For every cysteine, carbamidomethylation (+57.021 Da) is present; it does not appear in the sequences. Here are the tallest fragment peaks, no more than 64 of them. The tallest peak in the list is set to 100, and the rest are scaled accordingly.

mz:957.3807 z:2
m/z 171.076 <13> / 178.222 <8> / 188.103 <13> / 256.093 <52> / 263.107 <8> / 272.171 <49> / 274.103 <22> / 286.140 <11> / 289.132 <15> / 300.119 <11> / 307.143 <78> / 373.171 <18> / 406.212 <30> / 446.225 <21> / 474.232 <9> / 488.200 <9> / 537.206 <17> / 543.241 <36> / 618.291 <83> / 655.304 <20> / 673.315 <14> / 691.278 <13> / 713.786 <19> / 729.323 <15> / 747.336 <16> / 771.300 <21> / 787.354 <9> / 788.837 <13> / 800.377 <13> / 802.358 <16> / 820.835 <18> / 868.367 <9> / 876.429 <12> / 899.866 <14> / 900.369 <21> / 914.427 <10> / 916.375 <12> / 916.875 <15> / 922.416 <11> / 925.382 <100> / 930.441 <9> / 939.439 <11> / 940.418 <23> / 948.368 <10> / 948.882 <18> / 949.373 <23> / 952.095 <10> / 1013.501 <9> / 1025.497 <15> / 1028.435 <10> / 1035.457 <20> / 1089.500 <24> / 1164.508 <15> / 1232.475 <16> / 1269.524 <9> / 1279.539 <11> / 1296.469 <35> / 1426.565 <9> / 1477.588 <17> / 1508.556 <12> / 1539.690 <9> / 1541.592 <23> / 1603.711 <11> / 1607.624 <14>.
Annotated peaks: y2 +CK at 307.14, y3 +V at 406.21, y5 +PD at 618.29, y6 +E at 747.34, y8 +CK at 1035.46, y9 +E at 1164.51, y10 +D at 1279.54, y11 +M[Oxidation] at 1426.57, y11^2+ at 713.79, y12 +D at 1541.59, y12^2+ at 771.30, y13^2+ +V at 820.84, y15^2+ +SA at 899.87, b3 +DSA at 274.10, b4 +V at 373.17, b5 +D at 488.20, b11 at 1296.47, b13 +PD at 1508.56, b14 +V at 1607.62, y2-H2O at 289.13, y6-H2O at 729.32, y12-CH4SO at 1477.59, y13-CH4SO^2+ at 788.84, b3-H2O at 256.09, b11-CH4SO at 1232.48, p-CH4SO^2+ at 925.38, p-H2O^2+ at 948.37, internal-AVD at 286.14, y15^2+ isotope at 900.37
Candidates, best first:
1. DSAVDM[Oxidation]DECKEPDVCK (prob. 0.99)
Mods: oxidation on M6; Molecular formula: C74H120N20O33S3; Calculated mass: 1912.7489 Da; Backbone bonds with an ion: 11 of 15; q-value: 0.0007; Protein match: Fibrillin-1 (FBN1, P35555); Observed mass: 1912.747 Da; Specificity: one end was not made by the enzyme; Order not fixed by the main ion series: S2-A3, C9-K10, P12-D13, C15-K16

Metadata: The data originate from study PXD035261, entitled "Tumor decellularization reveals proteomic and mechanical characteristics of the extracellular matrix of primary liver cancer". Organism: Homo sapiens. The peptides result from digestion with trypsin. Tandem mass spectra were obtained on Orbitrap Fusion Lumos by means of HCD fragmentation.